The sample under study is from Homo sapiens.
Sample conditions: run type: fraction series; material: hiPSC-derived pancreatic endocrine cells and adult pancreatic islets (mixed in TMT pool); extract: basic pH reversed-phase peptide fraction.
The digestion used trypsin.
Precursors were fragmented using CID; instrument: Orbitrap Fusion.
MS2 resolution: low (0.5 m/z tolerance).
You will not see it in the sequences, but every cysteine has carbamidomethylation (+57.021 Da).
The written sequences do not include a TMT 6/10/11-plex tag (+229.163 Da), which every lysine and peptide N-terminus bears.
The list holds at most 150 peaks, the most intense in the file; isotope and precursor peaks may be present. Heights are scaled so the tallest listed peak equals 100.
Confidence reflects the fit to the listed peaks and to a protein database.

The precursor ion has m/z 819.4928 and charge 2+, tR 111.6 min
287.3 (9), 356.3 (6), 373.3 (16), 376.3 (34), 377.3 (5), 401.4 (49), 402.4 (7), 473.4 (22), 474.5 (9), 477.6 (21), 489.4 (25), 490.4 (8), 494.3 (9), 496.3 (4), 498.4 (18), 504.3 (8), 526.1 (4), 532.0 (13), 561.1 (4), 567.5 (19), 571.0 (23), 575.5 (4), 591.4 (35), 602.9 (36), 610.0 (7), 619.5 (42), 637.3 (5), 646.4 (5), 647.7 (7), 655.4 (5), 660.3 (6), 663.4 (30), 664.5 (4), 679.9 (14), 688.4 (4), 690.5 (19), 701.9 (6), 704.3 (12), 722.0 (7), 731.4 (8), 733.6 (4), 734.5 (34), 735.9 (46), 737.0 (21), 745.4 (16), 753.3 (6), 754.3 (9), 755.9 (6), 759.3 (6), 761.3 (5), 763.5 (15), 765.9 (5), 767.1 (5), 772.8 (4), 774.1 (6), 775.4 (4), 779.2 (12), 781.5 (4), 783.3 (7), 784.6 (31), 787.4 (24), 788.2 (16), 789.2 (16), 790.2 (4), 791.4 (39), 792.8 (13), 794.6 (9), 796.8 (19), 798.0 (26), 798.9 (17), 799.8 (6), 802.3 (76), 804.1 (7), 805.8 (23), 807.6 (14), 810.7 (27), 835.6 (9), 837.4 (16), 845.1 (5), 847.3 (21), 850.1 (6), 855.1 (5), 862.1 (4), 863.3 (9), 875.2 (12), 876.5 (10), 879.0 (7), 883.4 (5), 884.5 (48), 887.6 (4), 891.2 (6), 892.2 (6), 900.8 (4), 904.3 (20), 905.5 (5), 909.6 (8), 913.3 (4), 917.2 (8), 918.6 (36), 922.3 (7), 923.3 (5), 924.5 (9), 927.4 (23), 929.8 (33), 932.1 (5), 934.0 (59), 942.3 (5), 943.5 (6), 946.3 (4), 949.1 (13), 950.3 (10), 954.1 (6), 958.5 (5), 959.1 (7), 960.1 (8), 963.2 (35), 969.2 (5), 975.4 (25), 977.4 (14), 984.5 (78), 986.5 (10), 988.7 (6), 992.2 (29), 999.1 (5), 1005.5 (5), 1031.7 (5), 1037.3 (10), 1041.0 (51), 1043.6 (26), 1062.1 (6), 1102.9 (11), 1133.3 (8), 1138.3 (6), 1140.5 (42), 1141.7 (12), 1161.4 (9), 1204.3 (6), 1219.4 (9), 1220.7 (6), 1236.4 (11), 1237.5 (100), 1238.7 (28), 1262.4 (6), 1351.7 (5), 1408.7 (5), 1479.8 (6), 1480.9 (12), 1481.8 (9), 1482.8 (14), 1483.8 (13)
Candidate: GNPPPVIAWTK
Est. probability: 99%
Molecular formula: C72[13C]8H126N16[15N]2O18 | Monoisotopic mass: 1636.9707 Da | Precursor mass error: +0.2 ppm | Matched intensity: 27% | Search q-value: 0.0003 | From protein: Peroxidasin homolog (PXDN, Q92626) | Location: 458-468 | Protein's organism: Homo sapiens | Measured neutral mass: 1636.971 Da | Residues the ladder does not order: P5-V6, W9-T10
Explained peaks:
y1+	376.3
y3+	663.4
y4+	734.5
y5+	847.3
y7+	1043.6
y8+	1140.5
y8++	571.0
y9+	1237.5
y9++	619.5
y10+	1351.7
b1+	287.3
b2+	401.4
b3+	498.4
b6+	791.4
b8+	975.4
y3-NH3+	646.4
y9-NH3+	1220.7
b7-NH3+	887.6
b8-NH3+	958.5
a2+	373.3
parent-H2O++	810.7
y1+ isotope	377.3
b2+ isotope	402.4
y3+ isotope	664.5
y9+ isotope	1238.7